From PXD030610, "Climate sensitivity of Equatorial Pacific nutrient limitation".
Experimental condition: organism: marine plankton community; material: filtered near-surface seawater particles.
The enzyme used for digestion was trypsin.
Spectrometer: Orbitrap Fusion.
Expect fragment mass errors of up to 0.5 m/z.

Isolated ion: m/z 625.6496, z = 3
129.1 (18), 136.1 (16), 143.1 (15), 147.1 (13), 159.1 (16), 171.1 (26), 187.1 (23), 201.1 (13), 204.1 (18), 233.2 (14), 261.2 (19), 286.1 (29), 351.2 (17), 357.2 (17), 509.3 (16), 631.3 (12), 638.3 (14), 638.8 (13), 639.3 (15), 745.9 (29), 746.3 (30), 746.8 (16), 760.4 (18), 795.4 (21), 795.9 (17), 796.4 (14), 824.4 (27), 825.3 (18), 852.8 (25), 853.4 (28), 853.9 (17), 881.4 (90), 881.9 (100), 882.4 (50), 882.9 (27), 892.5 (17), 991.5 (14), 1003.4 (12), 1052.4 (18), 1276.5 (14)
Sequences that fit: unknown